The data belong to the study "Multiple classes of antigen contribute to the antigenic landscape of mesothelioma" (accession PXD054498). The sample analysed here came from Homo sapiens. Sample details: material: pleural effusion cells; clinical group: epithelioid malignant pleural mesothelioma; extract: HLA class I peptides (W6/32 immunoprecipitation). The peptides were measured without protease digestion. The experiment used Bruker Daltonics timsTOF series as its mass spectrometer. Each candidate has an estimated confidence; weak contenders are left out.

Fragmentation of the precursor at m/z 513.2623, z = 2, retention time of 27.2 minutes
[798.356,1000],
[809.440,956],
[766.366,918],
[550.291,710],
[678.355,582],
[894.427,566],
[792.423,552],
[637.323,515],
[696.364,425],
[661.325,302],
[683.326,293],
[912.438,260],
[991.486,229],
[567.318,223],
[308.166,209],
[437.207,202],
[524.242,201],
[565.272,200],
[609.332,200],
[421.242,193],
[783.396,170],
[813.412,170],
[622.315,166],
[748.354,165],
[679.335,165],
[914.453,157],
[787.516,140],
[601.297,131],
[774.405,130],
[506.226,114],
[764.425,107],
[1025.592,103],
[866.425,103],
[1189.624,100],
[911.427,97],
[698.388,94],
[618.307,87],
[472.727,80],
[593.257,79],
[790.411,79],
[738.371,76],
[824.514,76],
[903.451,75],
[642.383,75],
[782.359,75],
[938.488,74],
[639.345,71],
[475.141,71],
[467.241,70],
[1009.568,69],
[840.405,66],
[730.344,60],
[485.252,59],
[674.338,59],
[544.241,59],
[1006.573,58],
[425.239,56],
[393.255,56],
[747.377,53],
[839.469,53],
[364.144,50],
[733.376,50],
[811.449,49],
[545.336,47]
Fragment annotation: 639.345 y5, 696.364 y6, 809.440 y7, 938.488 y8, 524.242 b5, 637.323 b6, 766.366 b7, 894.427 b8, 485.252 y4-NH3, 622.315 y5-NH3, 678.355 y6-H2O, 679.335 y6-NH3, 792.423 y7-NH3, 506.226 b5-H2O, 748.354 b7-H2O, 609.332 a6, 738.371 a7, 866.425 a8, 308.166 internal-LGH, 437.207 internal-ELGH
Peptide call: SELGHLEQL (0.99)
Precursor error: -8.6 ppm | Share of listed intensity explained: 50% | Bonds covered: 8 of 8 | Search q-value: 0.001 | Source protein: Leucine-rich repeat neuronal protein 4 (LRRN4, Q8WUT4) | Location: 93-101 | Organism: Homo sapiens